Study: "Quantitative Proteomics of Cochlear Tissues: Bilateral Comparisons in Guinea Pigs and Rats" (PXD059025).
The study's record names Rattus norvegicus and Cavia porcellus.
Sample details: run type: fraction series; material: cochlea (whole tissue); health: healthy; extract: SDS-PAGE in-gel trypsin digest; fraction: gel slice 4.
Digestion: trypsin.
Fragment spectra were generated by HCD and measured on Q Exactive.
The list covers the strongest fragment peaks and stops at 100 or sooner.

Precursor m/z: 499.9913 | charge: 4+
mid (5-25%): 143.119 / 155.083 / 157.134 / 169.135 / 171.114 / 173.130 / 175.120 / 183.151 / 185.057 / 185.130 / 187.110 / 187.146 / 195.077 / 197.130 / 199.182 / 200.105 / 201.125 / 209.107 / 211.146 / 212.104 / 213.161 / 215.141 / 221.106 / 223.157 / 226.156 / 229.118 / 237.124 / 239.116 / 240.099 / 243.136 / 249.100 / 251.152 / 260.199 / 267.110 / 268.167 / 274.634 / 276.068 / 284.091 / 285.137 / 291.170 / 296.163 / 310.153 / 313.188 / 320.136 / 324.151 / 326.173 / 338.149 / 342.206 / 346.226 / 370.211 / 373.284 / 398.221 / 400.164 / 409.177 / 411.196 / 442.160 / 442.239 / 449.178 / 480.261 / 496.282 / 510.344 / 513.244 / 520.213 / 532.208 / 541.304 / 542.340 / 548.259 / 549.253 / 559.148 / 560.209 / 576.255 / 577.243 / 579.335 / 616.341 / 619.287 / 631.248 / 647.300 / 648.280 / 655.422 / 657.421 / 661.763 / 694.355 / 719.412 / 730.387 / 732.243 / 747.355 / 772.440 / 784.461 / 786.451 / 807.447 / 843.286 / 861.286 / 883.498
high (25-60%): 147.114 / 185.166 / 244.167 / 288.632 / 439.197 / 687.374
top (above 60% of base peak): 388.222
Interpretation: QQAEHAVEGDC(cam)DFHILK
Conf.: 0.90
Next best: nothing close
Mass error: +12.6 ppm | Explained intensity: 26% | Bond coverage: 5 of 16 | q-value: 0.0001 | Source protein: Alpha-2-HS-glycoprotein (Ahsg, P24090) | Taxon: Rattus norvegicus | Neutral mass: 1995.936 Da
Explained peaks: 147.114 = y1 | 288.632 = b5-H2O++ | 439.197 = b4-H2O | 260.199 = y2 | 577.243 = b5-NH3 | 400.164 = internal DFH | 338.149 = internal AEH | 324.151 = b6-H2O++ | 240.099 = b2-NH3 | 398.221 = internal FHI | 239.116 = b2-H2O | 576.255 = b5-H2O | 648.280 = b6-NH3 | 510.344 = y4 | 373.284 = y3 | 310.153 = b3-H2O | 320.136 = internal AEH-H2O | 772.440 = y6 | 647.300 = b6-H2O | 661.763 = b12-H2O++ | 747.355 = b7-NH3 | 187.146 = y3++